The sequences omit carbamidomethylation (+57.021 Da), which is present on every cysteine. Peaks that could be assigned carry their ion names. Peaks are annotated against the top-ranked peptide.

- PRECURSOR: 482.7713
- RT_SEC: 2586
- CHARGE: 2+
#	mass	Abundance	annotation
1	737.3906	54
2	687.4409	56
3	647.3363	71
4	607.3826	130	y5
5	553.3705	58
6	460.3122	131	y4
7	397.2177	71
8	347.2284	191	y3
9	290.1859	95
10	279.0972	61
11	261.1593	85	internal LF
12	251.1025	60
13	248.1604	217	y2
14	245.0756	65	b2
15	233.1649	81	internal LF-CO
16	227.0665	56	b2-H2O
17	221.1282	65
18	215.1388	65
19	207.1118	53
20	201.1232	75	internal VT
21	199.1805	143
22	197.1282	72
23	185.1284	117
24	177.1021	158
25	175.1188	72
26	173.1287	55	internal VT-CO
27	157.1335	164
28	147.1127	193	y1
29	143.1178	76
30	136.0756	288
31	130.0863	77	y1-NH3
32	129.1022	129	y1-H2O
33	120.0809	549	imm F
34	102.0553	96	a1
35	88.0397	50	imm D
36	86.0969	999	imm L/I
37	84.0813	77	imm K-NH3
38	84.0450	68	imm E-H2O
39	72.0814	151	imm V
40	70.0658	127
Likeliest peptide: EDLFIVTK
How sure: 99%
Monoisotopic mass: 963.5277 Da | Matched intensity: 64% | Protein: NADP-dependent oxidoreductase domain-containing protein (PSYICH_LOCUS969, A0A9P0CES4) | Protein positions: 74-81 | Precursor neutral mass: 963.528 Da

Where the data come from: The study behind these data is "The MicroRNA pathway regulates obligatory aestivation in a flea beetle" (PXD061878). This one is from Psylliodes chrysocephalus. Proteins were subjected to digestion with trypsin. Instrument: Q Exactive; fragmentation: HCD.